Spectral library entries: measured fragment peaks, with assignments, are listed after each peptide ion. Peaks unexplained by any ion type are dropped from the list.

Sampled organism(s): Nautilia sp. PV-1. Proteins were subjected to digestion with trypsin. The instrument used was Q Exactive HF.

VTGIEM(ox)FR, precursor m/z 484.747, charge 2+
120.081	3	immonium F
131.081	3	int. TG-CO
143.118	13	int. GI-CO
158.092	2	y1-NH3
159.076	5	int. TG
171.113	2	int. GI
173.128	54	a2
175.119	10	y1
183.112	9	b2-H2O
201.123	26	b2
240.134	17	b3-H2O
258.144	3	b3
272.160	3	int. TGI
305.160	4	y2-NH3
322.187	8	y2
356.178	5	y5²⁺
405.224	8	y3-CH4SO
426.207	1	y7-H2O²⁺
435.211	3	y7²⁺
469.222	11	y3
534.266	31	y4-CH4SO
580.253	3	y4-H2O
598.264	43	y4
647.350	8	y5-CH4SO
704.371	100	y6-CH4SO
711.347	11	y5
751.343	1	y6-NH3
768.369	65	y6
805.418	44	y7-CH4SO
851.404	3	y7-H2O
869.416	26	y7
Estimated confidence: confident, 99%

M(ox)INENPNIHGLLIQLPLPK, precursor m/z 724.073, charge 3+
110.071	15	immonium H
129.102	27	y1-H2O
130.086	9	y1-NH3
147.112	25	y1
197.128	6	b2-CH4SO
226.154	9	y2-H2O
233.131	100	a2
244.165	78	y2
261.126	18	b2
358.135	6	int. NEN
454.301	37	y4
567.384	9	y5
695.441	8	y6
776.979	29	y14²⁺
808.526	9	y7
921.609	9	y8
955.544	20	y17²⁺
1091.713	27	y10
1228.783	30	y11
Estimated confidence: confident, 99%